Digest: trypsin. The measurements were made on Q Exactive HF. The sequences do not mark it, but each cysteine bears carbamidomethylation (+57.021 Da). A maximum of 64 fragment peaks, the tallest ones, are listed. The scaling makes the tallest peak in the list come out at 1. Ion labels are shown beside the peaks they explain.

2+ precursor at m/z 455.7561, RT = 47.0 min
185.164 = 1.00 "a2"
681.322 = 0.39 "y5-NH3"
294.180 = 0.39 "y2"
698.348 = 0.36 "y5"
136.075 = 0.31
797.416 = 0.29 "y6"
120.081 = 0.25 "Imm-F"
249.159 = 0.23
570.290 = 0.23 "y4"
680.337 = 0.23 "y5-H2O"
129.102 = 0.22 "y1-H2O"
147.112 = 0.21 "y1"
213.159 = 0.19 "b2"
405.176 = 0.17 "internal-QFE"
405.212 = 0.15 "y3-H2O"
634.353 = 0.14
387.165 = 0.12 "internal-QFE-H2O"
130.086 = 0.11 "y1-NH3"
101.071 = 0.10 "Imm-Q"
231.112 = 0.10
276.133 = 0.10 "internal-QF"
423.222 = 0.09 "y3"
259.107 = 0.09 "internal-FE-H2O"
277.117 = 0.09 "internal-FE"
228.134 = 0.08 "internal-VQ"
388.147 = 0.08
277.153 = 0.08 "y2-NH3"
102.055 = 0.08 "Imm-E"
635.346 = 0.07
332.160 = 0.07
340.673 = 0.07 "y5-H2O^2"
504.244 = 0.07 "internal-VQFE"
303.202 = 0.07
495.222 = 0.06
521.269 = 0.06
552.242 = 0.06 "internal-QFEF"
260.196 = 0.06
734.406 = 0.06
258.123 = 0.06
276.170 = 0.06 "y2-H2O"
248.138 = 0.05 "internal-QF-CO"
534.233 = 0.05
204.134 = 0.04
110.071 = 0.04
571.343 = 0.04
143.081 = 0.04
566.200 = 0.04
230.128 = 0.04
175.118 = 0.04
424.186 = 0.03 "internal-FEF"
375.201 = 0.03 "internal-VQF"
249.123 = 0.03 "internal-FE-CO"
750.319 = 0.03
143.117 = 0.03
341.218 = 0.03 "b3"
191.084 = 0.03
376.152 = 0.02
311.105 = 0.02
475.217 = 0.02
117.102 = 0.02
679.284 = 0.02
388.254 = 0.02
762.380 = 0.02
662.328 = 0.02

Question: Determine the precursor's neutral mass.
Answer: With 1.00728 as the proton mass, (m/z − 1.00728) × 2 = 909.498 Da.

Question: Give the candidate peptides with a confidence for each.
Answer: LVQFEFK
Est. probability: 0.99